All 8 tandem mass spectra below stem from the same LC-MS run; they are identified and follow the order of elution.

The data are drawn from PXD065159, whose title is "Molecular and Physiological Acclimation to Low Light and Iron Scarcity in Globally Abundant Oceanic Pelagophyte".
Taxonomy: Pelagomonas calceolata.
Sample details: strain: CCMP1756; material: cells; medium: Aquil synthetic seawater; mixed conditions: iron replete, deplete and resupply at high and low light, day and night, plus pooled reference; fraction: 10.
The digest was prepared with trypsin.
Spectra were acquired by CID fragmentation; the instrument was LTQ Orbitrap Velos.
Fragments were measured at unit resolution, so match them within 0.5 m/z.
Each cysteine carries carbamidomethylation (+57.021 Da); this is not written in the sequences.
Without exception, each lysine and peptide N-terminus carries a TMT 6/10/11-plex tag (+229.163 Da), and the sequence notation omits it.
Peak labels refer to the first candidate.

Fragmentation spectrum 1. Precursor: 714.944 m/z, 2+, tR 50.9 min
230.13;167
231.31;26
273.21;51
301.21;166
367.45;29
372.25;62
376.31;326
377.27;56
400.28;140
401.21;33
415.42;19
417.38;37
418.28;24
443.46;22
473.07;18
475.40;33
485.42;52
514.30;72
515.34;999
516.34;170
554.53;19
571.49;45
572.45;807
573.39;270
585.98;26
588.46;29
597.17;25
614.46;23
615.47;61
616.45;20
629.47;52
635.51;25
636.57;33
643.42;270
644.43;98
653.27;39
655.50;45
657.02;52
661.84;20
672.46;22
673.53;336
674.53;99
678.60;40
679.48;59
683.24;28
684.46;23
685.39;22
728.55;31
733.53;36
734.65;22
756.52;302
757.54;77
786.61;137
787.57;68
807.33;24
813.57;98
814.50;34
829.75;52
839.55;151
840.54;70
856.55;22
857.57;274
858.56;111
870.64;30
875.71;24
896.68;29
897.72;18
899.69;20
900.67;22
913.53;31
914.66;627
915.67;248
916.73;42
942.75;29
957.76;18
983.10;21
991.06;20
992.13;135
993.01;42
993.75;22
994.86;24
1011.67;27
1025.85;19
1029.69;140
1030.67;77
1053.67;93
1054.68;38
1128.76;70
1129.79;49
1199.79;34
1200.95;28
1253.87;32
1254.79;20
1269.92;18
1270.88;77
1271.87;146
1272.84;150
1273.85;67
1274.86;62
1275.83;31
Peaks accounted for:
y1 +K	376.31
y2 +V	475.40
y3 +P	572.45
y4 +T	673.53
y5 +L	786.61
y7 +GA	914.66
y8 +D	1029.69
y9 +V	1128.76
b1 +A	301.21
b2 +V	400.28
b3 +D	515.34
b5 +GA	643.42
b6 +L	756.52
b9 +TPV	1053.67
y4-H2O	655.50
y7-H2O	896.68
y8-H2O	1011.67
b7-H2O	839.55
a1	273.21
a2	372.25
a5	615.47
a6	728.55
y6 or b7	857.57
y1 M+1	377.27
b2 M+1	401.21
b3 M+1	516.34
y3 M+1	573.39
b5 M+1	644.43
y4 M+1	674.53
b6 M+1	757.54
y5 M+1	787.57
b7-H2O M+1	840.54
y7-H2O M+1	897.72
y7 M+1	915.67
y8 M+1	1030.67
b9 M+1	1054.68
y9 M+1	1129.79
Assignment: AVDGALTPVK
Probability correct: 99%
Other possibilities: n/a
Mods: only the fixed ones | Calculated mass: 1427.8754 Da | Explained intensity: 71% | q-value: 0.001 | Measured neutral mass: 1427.873 Da | Residues the ladder does not order: G4-A5

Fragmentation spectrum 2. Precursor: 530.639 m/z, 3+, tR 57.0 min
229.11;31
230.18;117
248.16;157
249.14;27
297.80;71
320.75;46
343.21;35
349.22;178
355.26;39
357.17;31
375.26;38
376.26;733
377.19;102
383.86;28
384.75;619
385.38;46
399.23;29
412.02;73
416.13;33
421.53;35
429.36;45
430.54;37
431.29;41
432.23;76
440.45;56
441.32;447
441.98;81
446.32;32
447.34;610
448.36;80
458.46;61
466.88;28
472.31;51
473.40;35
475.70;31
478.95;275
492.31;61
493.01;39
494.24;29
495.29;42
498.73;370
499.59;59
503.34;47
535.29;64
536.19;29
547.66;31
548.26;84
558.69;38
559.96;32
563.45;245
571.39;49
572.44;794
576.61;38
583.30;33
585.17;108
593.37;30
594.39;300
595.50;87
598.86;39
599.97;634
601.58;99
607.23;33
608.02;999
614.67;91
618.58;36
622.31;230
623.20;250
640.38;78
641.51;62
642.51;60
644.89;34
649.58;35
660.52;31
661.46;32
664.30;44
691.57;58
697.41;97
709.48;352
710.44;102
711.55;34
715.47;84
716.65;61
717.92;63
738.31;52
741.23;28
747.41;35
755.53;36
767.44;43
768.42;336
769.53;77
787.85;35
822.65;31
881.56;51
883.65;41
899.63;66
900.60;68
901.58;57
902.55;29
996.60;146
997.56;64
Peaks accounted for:
y1 +K	376.26
y2 +A	447.34
y3 +F	594.39
y4 +D	709.48
b2 +QN	472.31
b4 +PA	640.38
b5 +G	697.41
b5^2	349.22
b6 +A	768.42
b6^2	384.75
b7 +L	881.56
b7^2	441.32
b8 +D	996.60
b8^2	498.73
b9^2 +F	572.44
b10^2 +A	608.02
b4-H2O	622.31
b9-H2O^2	563.45
y1 M+1	377.19
y2 M+1	448.36
y3 M+1	595.50
y4 M+1	710.44
b6 M+1	769.53
b8 M+1	997.56
Assignment: QNPAGALDFAK
Probability correct: 99%
Other possibilities: n/a
Mods: only the fixed ones | Calculated mass: 1588.8979 Da | Explained intensity: 60% | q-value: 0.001 | Measured neutral mass: 1588.895 Da | Residues the ladder does not order: Q1-N2, P3-A4

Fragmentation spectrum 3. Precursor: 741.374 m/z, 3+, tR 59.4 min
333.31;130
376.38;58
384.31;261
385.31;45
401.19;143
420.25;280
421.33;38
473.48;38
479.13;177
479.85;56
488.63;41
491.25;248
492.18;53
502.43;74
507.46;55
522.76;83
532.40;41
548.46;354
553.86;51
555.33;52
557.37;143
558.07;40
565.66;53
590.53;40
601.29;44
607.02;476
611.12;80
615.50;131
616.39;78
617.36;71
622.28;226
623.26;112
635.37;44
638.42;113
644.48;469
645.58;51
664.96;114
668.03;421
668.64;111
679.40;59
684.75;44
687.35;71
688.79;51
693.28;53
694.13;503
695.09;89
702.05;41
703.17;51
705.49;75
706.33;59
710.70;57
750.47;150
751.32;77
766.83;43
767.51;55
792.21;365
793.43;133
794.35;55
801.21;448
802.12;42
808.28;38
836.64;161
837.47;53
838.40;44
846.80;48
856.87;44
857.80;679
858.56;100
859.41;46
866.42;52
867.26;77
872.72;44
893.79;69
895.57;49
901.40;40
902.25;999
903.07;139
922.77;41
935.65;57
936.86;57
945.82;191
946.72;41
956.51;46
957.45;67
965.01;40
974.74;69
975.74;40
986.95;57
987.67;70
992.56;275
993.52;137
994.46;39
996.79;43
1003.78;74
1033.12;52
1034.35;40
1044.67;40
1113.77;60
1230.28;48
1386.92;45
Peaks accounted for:
y3 +TGR	333.31
y4 +S	420.25
y5 +A	491.25
y6 +M	622.28
y8 +LT	836.64
y9 +V	935.65
y10 +G	992.56
b6	957.45
b7 +S	1044.67
b7^2	522.76
b10^2 +SVG	644.48
b11^2 +V	694.13
b12^2 +L	750.47
b13^2 +T	801.21
b14^2 +M	866.42
b15^2 +A	902.25
b16^2 +S	945.82
b9-H2O^2	607.02
b13-H2O^2	792.21
b14-H2O^2	857.80
y4 M+1	421.33
y5 M+1	492.18
y6 M+1	623.26
y8 M+1	837.47
y10 M+1	993.52
Assignment: MQQNPESSVGVLTMASTGR
Probability correct: 90%
Other possibilities: n/a
Mods: only the fixed ones | Calculated mass: 2221.1034 Da | Explained intensity: 53% | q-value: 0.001 | Measured neutral mass: 2221.100 Da | Residues the ladder does not order: M1-E6, S8-V9, T17-R19

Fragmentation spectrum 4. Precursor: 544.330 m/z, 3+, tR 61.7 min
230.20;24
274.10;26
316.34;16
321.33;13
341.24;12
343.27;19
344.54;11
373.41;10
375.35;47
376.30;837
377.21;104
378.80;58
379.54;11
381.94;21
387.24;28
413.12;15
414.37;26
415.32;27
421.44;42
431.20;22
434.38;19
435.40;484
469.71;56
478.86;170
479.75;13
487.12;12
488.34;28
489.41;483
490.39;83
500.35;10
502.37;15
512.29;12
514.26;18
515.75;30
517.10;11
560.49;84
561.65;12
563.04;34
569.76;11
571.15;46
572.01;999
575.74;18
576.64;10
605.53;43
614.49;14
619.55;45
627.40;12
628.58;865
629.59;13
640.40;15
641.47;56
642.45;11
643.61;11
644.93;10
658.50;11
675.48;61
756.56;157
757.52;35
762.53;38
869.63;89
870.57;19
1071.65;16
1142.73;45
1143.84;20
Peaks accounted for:
y1 +K	376.30
y2 +I	489.41
y3 +A	560.49
y4 +D	675.48
y5 +S	762.53
y5^2	381.94
b2 +IA	414.37
b4 +QV	641.47
b5 +D	756.56
b5^2	378.80
b6 +I	869.63
b6^2	435.40
b7^2 +S	478.86
b9 +DA	1142.73
b9^2	572.01
b10^2 +I	628.58
b9-H2O^2	563.04
b10-H2O^2	619.55
y1 M+1	377.21
y2 M+1	490.39
y3 M+1	561.65
b4 M+1	642.45
b5 M+1	757.52
b6 M+1	870.57
b9 M+1	1143.84
Assignment: IAQVDISDAIK
Probability correct: 99%
Other possibilities: n/a
Mods: only the fixed ones | Calculated mass: 1629.9707 Da | Explained intensity: 86% | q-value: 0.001 | Measured neutral mass: 1629.968 Da | Residues the ladder does not order: I1-A2, Q3-V4

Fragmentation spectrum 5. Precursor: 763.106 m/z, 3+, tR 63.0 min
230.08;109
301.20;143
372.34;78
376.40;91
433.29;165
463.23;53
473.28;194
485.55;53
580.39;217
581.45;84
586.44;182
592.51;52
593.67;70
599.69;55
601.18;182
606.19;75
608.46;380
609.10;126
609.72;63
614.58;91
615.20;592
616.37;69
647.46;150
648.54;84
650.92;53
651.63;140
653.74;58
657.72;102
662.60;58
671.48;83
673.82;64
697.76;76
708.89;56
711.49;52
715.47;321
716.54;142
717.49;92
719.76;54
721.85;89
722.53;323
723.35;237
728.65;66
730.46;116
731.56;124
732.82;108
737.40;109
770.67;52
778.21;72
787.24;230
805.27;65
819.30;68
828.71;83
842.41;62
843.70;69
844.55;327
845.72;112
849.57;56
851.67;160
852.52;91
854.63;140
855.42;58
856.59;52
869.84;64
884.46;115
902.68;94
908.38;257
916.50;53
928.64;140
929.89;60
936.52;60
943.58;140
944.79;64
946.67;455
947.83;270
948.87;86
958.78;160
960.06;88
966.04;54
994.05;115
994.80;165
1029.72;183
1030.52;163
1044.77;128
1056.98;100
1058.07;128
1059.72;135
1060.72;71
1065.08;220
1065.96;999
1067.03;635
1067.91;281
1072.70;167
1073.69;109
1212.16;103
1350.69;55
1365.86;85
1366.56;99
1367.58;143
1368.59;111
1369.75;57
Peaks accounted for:
y1 +K	376.40
y2 +G	433.29
y3 +F	580.39
y6 +TPA	849.57
y7 +P	946.67
y8 +I	1059.72
y9^2 +R	608.46
y11^2 +VE	722.53
y12^2 +E	787.24
y13^2 +E	851.67
y14^2 +L	908.38
y15^2 +T	958.78
y16^2 +A	994.05
b1 +A	301.20
b2 +A	372.34
b3 +T	473.28
b4 +L	586.44
b5 +E	715.47
b6 +E	844.55
b7 +V	943.58
b8 +E	1072.70
b9^2 +R	615.20
b10^2 +I	671.48
b12^2 +PT	770.67
b14^2 +PA	854.63
y5-H2O	730.46
y3 M+1	581.45
b5 M+1	716.54
b6 M+1	845.72
y7 M+1	947.83
y8 M+1	1060.72
b8 M+1	1073.69
Assignment: AATLEEVERIPTPAFGK
Probability correct: 99%
Other possibilities: n/a
Mods: only the fixed ones | Calculated mass: 2286.2989 Da | Explained intensity: 43% | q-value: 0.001 | Measured neutral mass: 2286.296 Da | Residues the ladder does not order: P13-A14

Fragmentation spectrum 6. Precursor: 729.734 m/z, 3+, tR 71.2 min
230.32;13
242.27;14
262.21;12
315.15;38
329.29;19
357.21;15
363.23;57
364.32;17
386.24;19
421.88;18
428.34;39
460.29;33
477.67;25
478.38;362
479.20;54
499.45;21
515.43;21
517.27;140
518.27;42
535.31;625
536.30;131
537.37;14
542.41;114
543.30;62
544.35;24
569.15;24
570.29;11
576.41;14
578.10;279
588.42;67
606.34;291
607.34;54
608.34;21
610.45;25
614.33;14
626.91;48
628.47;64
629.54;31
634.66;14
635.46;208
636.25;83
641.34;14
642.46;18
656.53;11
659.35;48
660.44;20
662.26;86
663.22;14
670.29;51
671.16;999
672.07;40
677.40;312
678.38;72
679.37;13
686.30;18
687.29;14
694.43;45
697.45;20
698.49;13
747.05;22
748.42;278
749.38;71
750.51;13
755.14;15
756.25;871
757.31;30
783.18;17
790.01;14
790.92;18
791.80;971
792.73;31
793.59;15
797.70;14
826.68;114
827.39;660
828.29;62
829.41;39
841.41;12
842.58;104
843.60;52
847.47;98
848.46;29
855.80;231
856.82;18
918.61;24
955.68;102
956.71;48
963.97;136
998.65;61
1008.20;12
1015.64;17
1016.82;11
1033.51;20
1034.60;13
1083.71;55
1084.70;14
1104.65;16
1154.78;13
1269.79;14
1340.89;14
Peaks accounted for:
y3 +TSR	363.23
y4 +D	478.38
y5 +G	535.31
y6 +A	606.34
y7 +A	677.40
y8 +A	748.42
y9 +V	847.47
y10 +A	918.61
y11 +D	1033.51
b2 +VV	428.34
b3 +S	515.43
b4 +L	628.47
b6 +VD	842.58
b7 +L	955.68
b8 +Q	1083.71
b8^2	542.41
b9^2 +A	578.10
b10 +D	1269.79
b10^2	635.46
b11^2 +A	671.16
b13^2 +VA	756.25
b14^2 +A	791.80
b15^2 +A	827.39
b16^2 +G	855.80
b18^2 +DT	963.97
y6-H2O	588.42
y7-H2O	659.35
b4-H2O	610.45
b13-H2O^2	747.05
y11^2 or y5-H2O	517.27
y3 M+1	364.32
y4 M+1	479.20
y5 M+1	536.30
y6 M+1	607.34
b4 M+1	629.54
y7 M+1	678.38
y8 M+1	749.38
b6 M+1	843.60
y9 M+1	848.46
b7 M+1	956.71
y11 M+1	1034.60
b8 M+1	1084.70
Assignment: VVSLVDLQADAVAAAGDTSR
Probability correct: 99%
Other possibilities: n/a
Mods: only the fixed ones | Calculated mass: 2186.1746 Da | Explained intensity: 84% | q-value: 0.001 | Measured neutral mass: 2186.180 Da | Residues the ladder does not order: V1-V2, V5-D6, S19-R20

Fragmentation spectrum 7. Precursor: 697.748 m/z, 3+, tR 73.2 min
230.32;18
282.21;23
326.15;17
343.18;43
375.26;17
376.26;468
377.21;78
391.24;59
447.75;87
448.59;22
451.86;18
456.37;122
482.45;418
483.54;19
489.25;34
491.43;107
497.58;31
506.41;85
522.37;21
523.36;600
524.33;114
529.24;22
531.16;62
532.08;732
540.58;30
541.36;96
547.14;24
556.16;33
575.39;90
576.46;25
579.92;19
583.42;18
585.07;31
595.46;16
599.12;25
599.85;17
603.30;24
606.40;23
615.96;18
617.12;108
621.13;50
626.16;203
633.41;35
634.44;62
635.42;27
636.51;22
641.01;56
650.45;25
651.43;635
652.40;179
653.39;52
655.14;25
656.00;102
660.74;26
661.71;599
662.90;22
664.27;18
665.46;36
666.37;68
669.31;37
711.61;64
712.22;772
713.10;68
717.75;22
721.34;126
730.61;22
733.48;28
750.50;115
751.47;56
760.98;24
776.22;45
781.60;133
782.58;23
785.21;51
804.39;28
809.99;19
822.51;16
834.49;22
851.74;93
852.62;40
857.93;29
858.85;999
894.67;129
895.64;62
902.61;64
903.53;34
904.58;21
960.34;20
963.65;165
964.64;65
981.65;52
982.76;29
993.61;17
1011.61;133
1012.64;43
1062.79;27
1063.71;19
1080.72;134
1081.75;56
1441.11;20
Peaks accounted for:
y1 +K	376.26
y2 +F	523.36
y3 +Q	651.43
y4 +V	750.50
y5 +T	851.74
y6 +C	1011.61
y9^2 +LSV	656.00
b1 +L	343.18
b2 +I	456.37
b5 +PEV	781.60
b6 +L	894.67
b6^2	447.75
b7 +S	981.65
b7^2	491.43
b8 +V	1080.72
b11^2 +CTV	721.34
b13^2 +QF	858.85
y3-H2O	633.41
y3-NH3	634.44
y4-NH3	733.48
y5-NH3	834.49
b7-H2O	963.65
b7-H2O^2	482.45
b8-H2O^2	532.08
b11-H2O^2	712.22
y6^2 or y2-NH3	506.41
y1 M+1	377.21
y2 M+1	524.33
y3-NH3 M+1	635.42
y3 M+1	652.40
y4 M+1	751.47
b5 M+1	782.58
y5 M+1	852.62
b6 M+1	895.64
b7-H2O M+1	964.64
b7 M+1	982.76
y6 M+1	1012.64
b8 M+1	1081.75
Assignment: LIPEVLSVCTVQFK
Probability correct: 99%
Other possibilities: n/a
Mods: only the fixed ones | Calculated mass: 2090.2215 Da | Explained intensity: 72% | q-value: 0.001 | Measured neutral mass: 2090.222 Da | Residues the ladder does not order: P3-V5

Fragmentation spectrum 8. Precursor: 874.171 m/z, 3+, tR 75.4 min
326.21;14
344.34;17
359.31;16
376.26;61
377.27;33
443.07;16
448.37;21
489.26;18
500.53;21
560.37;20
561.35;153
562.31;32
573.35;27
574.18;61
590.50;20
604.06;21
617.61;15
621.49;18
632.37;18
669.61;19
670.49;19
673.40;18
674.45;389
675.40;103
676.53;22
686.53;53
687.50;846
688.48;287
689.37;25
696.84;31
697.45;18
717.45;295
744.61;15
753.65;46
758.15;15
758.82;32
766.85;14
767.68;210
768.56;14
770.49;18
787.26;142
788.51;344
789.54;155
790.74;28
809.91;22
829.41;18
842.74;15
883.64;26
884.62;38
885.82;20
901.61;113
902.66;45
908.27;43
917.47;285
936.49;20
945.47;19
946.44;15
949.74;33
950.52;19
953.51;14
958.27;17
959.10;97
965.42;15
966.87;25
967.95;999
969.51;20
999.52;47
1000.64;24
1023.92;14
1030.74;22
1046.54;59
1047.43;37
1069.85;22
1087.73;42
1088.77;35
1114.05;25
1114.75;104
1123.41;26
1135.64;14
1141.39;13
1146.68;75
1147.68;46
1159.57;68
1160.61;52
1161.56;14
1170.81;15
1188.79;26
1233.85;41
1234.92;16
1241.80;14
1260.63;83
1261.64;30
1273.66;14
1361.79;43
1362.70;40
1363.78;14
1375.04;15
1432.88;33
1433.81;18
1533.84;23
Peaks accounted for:
y1 +K	376.26
y3 +TL	590.50
y4 +P	687.50
y5 +T	788.51
y6 +L	901.61
y8 +GE	1087.73
y9 +T	1188.79
b2 +FA	448.37
b3 +I	561.35
b4 +L	674.45
b7 +PLD	999.52
b8 +F	1146.68
b9 +S	1233.85
b10 +Q	1361.79
b11 +A	1432.88
b12 +T	1533.84
b12^2	767.68
b15^2 +GEL	917.47
b16^2 +T	967.95
y3-NH3	573.35
y6-H2O	883.64
b13-H2O^2	787.26
b3 M+1	562.31
b4 M+1	675.40
y4 M+1	688.48
y5 M+1	789.54
y6 M+1	902.66
b7 M+1	1000.64
y8 M+1	1088.77
b8 M+1	1147.68
b9 M+1	1234.92
b10 M+1	1362.70
b11 M+1	1433.81
Assignment: FAILPLDFSQATGELTPTLK
Probability correct: 99%
Other possibilities: n/a
Mods: only the fixed ones | Calculated mass: 2619.4929 Da | Explained intensity: 70% | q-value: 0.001 | Measured neutral mass: 2619.491 Da | Residues the ladder does not order: F1-A2, P5-D7, G13-E14, T18-L19